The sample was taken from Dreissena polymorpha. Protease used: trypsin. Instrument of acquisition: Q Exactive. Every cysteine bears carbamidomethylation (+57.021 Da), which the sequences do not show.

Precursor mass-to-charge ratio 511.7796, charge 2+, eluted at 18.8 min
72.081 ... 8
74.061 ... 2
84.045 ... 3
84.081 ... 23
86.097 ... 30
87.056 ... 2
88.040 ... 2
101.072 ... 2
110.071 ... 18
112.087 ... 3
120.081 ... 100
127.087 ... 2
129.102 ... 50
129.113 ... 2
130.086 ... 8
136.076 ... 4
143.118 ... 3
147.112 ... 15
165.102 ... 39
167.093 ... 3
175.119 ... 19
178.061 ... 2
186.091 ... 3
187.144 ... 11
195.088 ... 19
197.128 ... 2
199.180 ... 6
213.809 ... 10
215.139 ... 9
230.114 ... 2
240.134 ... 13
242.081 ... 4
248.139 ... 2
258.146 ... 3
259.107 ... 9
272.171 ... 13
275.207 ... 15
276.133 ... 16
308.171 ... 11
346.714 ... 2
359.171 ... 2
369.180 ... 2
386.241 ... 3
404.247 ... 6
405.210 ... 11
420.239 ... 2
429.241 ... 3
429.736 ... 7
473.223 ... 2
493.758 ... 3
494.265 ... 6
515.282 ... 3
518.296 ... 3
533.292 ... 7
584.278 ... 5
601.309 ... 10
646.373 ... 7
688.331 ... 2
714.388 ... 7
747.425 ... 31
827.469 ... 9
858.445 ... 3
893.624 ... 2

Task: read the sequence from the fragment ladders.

Taking the precursor at m/z 511.7796 with its charge of 2+, we get a neutral mass of 1021.545 Da.

y ladder as read from the C-terminus, with water plus a proton (19.018) as the base:
y1 147.112: +128.094 = K
y2 275.207: +128.095 = K
y3 404.247: +129.040 = E
y4 533.292: +129.045 = E
y5 646.373: +113.081 = L/I
y6 747.425: +101.052 = T
The gap from the last y ion to the whole peptide (MH+) is 275.13, which corresponds to a gap, perhaps F + Q, or K + M(+15.99)

The steps fix [gap 275.13]TLEEKK, where a mass stands for residues that they leave open. I and L are not distinguished.

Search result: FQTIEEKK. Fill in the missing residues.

Gap 275.13 -> FQ (275.127)
Total: 1021.544 Da calculated, 1021.545 Da from the precursor.

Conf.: 99%
Annotation:
* 74.06 = imm. T
* 84.05 = imm. E-H2O
* 84.08 = imm. K-NH3
* 86.10 = imm. L/I
* 101.07 = imm. Q
* 120.08 = imm. F
* 129.10 = y1-H2O
* 130.09 = y1-NH3
* 147.11 = y1
* 187.14 = int TI-CO
* 197.13 = int TI-H2O
* 215.14 = int TI
* 230.11 = int QT
* 248.14 = a2
* 258.15 = y4-H2O(2+)
* 259.11 = b2-NH3
* 275.21 = y2
* 276.13 = b2
* 359.17 = b3-H2O
* 386.24 = y3-H2O
* 404.25 = y3
* 429.24 = y7-H2O(2+)
* 429.74 = y7-NH3(2+)
* 473.22 = int TIEE
* 515.28 = y4-H2O
* 533.29 = y4
* 646.37 = y5
* 747.43 = y6